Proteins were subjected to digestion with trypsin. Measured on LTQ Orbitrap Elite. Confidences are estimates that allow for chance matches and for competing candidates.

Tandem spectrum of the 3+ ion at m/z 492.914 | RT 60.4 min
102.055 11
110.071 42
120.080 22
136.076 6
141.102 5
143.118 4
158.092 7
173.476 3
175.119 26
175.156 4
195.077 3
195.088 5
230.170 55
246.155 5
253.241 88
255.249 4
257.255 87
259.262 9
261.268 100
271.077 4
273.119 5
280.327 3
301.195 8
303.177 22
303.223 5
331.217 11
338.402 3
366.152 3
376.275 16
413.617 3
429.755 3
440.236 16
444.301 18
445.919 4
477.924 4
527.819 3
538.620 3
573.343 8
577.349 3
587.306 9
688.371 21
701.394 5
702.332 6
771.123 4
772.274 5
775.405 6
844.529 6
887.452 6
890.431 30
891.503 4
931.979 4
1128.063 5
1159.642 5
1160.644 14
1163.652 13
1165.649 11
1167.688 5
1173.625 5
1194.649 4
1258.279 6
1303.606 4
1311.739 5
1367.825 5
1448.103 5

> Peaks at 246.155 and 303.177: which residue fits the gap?
The interval measures 57.022 and matches glycine (G), residue mass 57.021.

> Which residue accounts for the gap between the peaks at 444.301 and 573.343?
With a residue mass of 129.043, glutamate (E) matches the gap of 129.042.

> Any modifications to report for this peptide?
Yep: a TMT 6/10/11-plex tag on the N-terminus.

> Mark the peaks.
  230.170 tag ion
  110.071 H immonium
  890.431 b6
  175.119 y1
  120.080 F immonium
  303.177 y3
  688.371 b4
  444.301 b2
  440.236 y4
  331.217 b1
  102.055 E immonium
  587.306 y5
  573.343 b3
  158.092 y1-NH3
  702.332 y6
  775.405 b5
  246.155 y2
  303.223 a1

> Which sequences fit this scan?
(tmt)-TIEDSDFHGAR
ID confidence: 99%

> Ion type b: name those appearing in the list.
b1, b2, b3, b4, b5 and b6.